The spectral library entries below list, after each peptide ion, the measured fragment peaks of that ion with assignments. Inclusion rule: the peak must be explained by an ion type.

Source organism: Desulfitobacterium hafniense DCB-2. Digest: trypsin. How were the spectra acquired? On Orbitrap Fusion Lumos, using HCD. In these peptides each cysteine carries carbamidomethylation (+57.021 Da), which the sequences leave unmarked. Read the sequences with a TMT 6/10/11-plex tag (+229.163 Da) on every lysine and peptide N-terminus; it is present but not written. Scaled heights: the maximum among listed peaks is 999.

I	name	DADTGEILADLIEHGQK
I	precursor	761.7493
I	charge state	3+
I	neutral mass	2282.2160
(102.055 | 25) imm. E
(110.072 | 195) imm. H
(157.134 | 12) int. LA-CO
(159.077 | 10) int. TG
(185.129 | 22) int. LA
(187.072 | 46) int. AD
(195.088 | 44) int. HG
(199.181 | 36) int. IL-CO
(201.124 | 20) int. DL-CO
(227.176 | 25) int. IL
(229.119 | 15) int. DL
(230.171 | 220) intact tag
(239.115 | 12) int. EH-CO
(243.135 | 16) int. EI
(249.099 | 54) int. EH-H2O
(267.110 | 49) int. EH
(288.120 | 21) int. ADT
(300.156 | 113) int. GEI
(306.121 | 16) int. EHG-H2O
(323.148 | 19) int. HGQ
(324.131 | 22) int. EHG
(345.199 | 70) b1+
(349.712 | 145) y4++
(376.278 | 195) y1+
(388.241 | 18) a2+
(405.229 | 33) y5-H2O++
(413.241 | 35) int. GEIL
(414.234 | 18) y5++
(416.236 | 35) b2+
(452.190 | 10) int. EHGQ
(470.776 | 10) y6++
(486.326 | 13) y2-H2O+
(487.310 | 27) y2-NH3+
(504.337 | 134) y2+
(527.319 | 26) y7++
(531.264 | 214) b3+
(544.331 | 27) y3-NH3+
(561.358 | 603) y3+
(632.312 | 86) b4+
(671.324 | 16) b5-H2O+
(689.333 | 160) b5+
(698.418 | 280) y4+
(790.381 | 130) a6+
(800.366 | 25) b6-H2O+
(809.450 | 76) y5-H2O+
(818.376 | 999) b6+
(827.461 | 205) y5+
(903.466 | 66) a7+
(913.451 | 22) b7-H2O+
(931.461 | 577) b7+
(940.545 | 96) y6+
(1026.533 | 12) b8-H2O+
(1044.546 | 130) b8+
(1053.630 | 39) y7+
(1115.582 | 59) b9+
(1168.656 | 50) y8+
(1212.600 | 22) b10-H2O+
(1230.609 | 365) b10+
(1239.693 | 49) y9+
(1315.697 | 11) a11+
(1343.694 | 64) b11+
(1352.778 | 20) y10+
(1456.778 | 17) b12+
(1585.818 | 19) b13+
$$$$
Reliability: 99%